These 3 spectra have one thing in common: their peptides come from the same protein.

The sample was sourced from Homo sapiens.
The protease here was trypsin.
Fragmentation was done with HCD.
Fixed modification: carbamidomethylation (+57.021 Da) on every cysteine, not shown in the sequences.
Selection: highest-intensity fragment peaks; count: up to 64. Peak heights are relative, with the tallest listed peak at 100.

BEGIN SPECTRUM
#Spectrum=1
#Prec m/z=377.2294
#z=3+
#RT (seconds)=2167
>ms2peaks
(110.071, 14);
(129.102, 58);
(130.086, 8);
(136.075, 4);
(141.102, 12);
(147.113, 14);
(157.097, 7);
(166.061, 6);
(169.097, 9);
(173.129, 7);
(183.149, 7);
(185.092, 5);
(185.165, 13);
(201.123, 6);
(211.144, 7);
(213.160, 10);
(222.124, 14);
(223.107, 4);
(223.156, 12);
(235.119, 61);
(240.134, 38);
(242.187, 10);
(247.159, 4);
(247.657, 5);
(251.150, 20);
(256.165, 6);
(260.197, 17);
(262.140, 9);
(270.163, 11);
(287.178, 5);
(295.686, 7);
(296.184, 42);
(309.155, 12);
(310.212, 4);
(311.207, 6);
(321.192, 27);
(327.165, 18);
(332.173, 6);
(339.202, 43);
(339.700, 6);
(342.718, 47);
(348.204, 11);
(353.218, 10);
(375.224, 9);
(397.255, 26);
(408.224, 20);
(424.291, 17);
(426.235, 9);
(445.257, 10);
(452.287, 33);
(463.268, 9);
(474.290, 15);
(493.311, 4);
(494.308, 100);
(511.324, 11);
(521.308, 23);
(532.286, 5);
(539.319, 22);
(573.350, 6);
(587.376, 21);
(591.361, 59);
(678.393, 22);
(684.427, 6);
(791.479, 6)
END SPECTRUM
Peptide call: [Gln->pyro-Glu]-QKVLSPPHIK (firm)
Interpreted peaks:
m/z 147.113: y1
m/z 260.197: y2
m/z 397.255: y3
m/z 494.308: y4
m/z 247.657: y4^2
m/z 591.361: y5
m/z 296.184: y5^2
m/z 678.393: y6
m/z 339.700: y6^2
m/z 791.479: y7
m/z 240.134: b2
m/z 339.202: b3
m/z 452.287: b4
m/z 539.319: b5
m/z 270.163: b5^2
m/z 129.102: y1-18
m/z 130.086: y1-17
m/z 242.187: y2-18
m/z 222.124: b2-18
m/z 223.107: b2-17
m/z 321.192: b3-18
m/z 521.308: b5-18
m/z 311.207: a3
m/z 424.291: a4
m/z 511.324: a5
m/z 157.097: int(SP-28)
m/z 173.129: int(LS-28)
m/z 185.092: int(SP)
m/z 185.165: int(VL-28)
m/z 201.123: int(LS)
m/z 213.160: int(VL)
m/z 223.156: int(HI-28)
m/z 235.119: int(PH)
m/z 251.150: int(HI)
m/z 332.173: int(PPH)
m/z 348.204: int(PHI)
m/z 445.257: int(PPHI)
m/z 110.071: imm. H

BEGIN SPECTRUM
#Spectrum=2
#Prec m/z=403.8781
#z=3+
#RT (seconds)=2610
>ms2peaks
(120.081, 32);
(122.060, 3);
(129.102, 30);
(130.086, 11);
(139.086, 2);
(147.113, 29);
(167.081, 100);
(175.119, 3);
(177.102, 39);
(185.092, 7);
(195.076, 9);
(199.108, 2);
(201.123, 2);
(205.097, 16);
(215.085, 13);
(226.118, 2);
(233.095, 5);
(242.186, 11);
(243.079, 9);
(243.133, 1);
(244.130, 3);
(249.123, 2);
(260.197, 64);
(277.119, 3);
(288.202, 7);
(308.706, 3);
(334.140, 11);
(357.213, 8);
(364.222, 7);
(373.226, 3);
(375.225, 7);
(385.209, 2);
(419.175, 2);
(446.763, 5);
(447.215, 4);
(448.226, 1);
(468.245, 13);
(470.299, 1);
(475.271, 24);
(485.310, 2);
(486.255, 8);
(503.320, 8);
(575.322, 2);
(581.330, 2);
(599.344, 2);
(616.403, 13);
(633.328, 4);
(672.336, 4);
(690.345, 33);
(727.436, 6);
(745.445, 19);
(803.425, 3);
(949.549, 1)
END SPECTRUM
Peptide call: EMGFELKDIK (firm)
Interpreted peaks:
m/z 147.113: y1
m/z 260.197: y2
m/z 375.225: y3
m/z 503.320: y4
m/z 616.403: y5
m/z 308.706: y5^2
m/z 745.445: y6
m/z 373.226: y6^2
m/z 446.763: y7^2
m/z 475.271: y8^2
m/z 129.102: y1-18
m/z 130.086: y1-17
m/z 242.186: y2-18
m/z 357.213: y3-18
m/z 485.310: y4-18
m/z 727.436: y6-18
m/z 364.222: y6-18^2
m/z 243.079: b2-18
m/z 233.095: a2
m/z 177.102: int(GF-28)
m/z 205.097: int(GF)
m/z 243.133: int(EL)
m/z 244.130: int(KD)
m/z 249.123: int(FE-28)
m/z 277.119: int(FE)
m/z 334.140: int(GFE)
m/z 470.299: int(LKDI)
m/z 486.255: int(ELKD)
m/z 120.081: imm. F

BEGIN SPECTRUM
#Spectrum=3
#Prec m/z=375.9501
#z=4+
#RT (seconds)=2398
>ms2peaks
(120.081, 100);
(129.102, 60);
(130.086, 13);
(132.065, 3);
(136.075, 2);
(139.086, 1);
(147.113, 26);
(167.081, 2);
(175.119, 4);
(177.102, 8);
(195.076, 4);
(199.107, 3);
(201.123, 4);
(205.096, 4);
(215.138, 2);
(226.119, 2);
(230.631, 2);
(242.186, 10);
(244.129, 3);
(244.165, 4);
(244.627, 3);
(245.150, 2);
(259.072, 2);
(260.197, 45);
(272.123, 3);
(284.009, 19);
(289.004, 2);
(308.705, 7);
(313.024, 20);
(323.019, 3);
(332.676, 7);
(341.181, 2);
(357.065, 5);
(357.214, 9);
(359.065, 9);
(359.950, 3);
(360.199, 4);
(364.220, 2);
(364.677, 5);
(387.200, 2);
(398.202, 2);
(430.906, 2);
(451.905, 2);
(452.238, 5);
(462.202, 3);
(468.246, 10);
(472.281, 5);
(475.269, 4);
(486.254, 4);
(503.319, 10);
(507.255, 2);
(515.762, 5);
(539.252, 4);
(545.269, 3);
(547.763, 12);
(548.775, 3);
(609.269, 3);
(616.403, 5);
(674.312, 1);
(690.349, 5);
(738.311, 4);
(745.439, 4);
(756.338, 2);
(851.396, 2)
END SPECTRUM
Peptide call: FKEM[Oxidation]GFELKDIK (firm)
Interpreted peaks:
m/z 147.113: y1
m/z 260.197: y2
m/z 503.319: y4
m/z 616.403: y5
m/z 308.705: y5^2
m/z 745.439: y6
m/z 475.269: y8^2
m/z 451.905: y11^3
m/z 609.269: b5
m/z 756.338: b6
m/z 129.102: y1-18
m/z 130.086: y1-17
m/z 242.186: y2-18
m/z 357.214: y3-18
m/z 364.220: y6-18^2
m/z 387.200: b3-18
m/z 545.269: b5-64
m/z 359.950: prec-64^4
m/z 177.102: int(GF-28)
m/z 205.096: int(GF)
m/z 244.129: int(KD)
m/z 462.202: int(KEM[Oxidation]G)
m/z 486.254: int(ELKD)
m/z 120.081: imm. F
m/z 360.199: prec-64^4 M+1

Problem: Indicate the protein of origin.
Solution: Ubiquitin-associated protein 1 (UBAP1, Q9NZ09).

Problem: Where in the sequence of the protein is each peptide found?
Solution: QKVLSPPHIK (142-151), FKEMGFELKDIK (467-478), EMGFELKDIK (469-478).

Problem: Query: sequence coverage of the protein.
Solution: 22 of 502 amino acid residues (4%).